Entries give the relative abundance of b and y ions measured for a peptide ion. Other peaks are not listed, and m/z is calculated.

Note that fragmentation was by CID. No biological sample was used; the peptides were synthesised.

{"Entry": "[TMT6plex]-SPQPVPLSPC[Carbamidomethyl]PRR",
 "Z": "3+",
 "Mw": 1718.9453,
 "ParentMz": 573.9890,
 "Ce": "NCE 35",
 "mz_array": [175.119,317.202,343.182,386.698,428.273,443.240,491.766,541.300,542.314,588.303,589.827,639.366,653.856,685.356,702.382,738.435,772.388,773.424,885.472,948.572,982.525,1035.604],
 "intensity_array": [0.040,0.120,0.100,0.100,0.030,0.020,0.570,0.130,1.000,0.020,0.100,0.020,0.050,0.150,0.470,0.410,0.130,0.330,0.030,0.020,0.300,0.030],
 "annotation": ["y1","b1","y5(2+)","y6(2+)","y3","y7(2+)","y8(2+)","y9(2+)","b3","y4","y10(2+)","b4","y11(2+)","y5","y12(2+)","b5","y6","b12(2+)","y7","b7","y8","b8"]}

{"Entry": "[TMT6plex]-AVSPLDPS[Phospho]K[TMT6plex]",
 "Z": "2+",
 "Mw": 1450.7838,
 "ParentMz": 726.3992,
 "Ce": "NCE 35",
 "mz_array": [301.207,376.276,400.276,487.308,543.274,640.327,697.445,812.472,868.438,965.491,1052.523,1076.523],
 "intensity_array": [0.020,0.070,0.040,0.040,0.100,0.410,0.030,1.000,0.010,0.020,0.010,0.010],
 "annotation": ["b1","y1","b2","b3","y2","y3","b5","b6","y5","y6","y7","b8"]}

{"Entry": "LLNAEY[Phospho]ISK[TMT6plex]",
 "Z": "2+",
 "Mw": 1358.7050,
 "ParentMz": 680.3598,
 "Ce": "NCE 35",
 "mz_array": [227.175,341.218,376.276,410.214,412.255,463.308,474.736,510.254,541.298,567.276,576.392,623.818,784.328,819.422,897.412,948.464,984.444,1019.501,1133.544],
 "intensity_array": [0.040,0.120,0.850,0.020,0.130,1.000,0.070,0.100,0.210,0.820,0.740,0.210,0.370,0.720,0.390,0.350,0.420,0.370,0.100],
 "annotation": ["b2","b3","y1","y4(2+)","b4","y2","y5(2+)","y6(2+)","b5","y7(2+)","y3","y8(2+)","b6","y4","b7","y5","b8","y6","y7"]}

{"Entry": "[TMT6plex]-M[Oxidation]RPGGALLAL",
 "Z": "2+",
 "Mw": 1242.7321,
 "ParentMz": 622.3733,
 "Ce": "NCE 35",
 "mz_array": [203.139,372.705,377.206,408.223,434.274,464.765,500.344,521.307,533.307,557.366,711.440,815.440,867.541,928.524,1041.608,1112.645],
 "intensity_array": [0.030,0.040,0.020,0.030,0.020,0.140,0.030,0.620,0.180,1.000,0.070,0.010,0.040,0.050,0.050,0.010],
 "annotation": ["y2","b5(2+)","b1","b6(2+)","y9(2+)","b7(2+)","y5","b8(2+)","b2","y6","y8","b6","y9","b7","b8","b9"]}